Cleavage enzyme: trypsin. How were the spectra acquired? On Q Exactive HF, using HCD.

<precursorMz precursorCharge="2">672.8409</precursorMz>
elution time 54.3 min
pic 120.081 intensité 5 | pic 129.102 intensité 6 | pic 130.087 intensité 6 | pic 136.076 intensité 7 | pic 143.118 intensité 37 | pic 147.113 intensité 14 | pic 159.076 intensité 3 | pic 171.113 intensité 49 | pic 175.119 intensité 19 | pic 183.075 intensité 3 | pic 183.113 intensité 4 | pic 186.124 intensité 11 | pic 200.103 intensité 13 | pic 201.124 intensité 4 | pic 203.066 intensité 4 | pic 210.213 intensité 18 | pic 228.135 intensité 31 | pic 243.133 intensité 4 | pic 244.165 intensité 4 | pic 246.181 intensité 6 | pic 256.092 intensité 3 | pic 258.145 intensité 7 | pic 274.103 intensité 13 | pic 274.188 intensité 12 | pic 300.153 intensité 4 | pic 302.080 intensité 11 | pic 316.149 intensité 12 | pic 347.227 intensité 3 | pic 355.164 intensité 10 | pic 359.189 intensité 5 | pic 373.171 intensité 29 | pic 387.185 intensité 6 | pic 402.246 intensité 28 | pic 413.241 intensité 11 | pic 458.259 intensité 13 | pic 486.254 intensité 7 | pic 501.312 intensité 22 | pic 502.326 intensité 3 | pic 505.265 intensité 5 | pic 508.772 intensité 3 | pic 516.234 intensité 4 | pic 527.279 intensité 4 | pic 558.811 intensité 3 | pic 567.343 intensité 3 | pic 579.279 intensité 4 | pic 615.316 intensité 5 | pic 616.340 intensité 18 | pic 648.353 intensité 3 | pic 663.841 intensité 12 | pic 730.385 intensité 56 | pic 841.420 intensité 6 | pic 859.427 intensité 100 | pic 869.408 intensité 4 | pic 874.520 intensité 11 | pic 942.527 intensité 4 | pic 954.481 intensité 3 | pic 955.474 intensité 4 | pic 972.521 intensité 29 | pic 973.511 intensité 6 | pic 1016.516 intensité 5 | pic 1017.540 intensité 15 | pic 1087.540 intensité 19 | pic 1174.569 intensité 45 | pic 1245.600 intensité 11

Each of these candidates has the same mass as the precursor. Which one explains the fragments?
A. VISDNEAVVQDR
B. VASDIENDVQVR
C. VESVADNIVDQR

Result: B, VASDIENDVQVR.

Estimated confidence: confident, 99%
Peak annotations: 175.119: y1; 274.188: y2; 402.246: y3; 501.312: y4; 616.340: y5; 730.385: y6; 859.427: y7; 972.521: y8; 1087.540: y9; 1174.569: y10; 1245.600: y11; 171.113: b2; 258.145: b3; 373.171: b4; 486.254: b5; 841.420: y7-H2O; 955.474: y8-NH3; 579.279: y10-NH3^2; 355.164: b4-H2O; 143.118: a2; 458.259: a5; 663.841: parent-H2O^2; 159.076: internal AS; 203.066: internal SD; 228.135: internal VQ; 243.133: internal IE; 256.092: internal ASD-H2O; 274.103: internal ASD; 316.149: internal SDI; 387.185: internal ASDI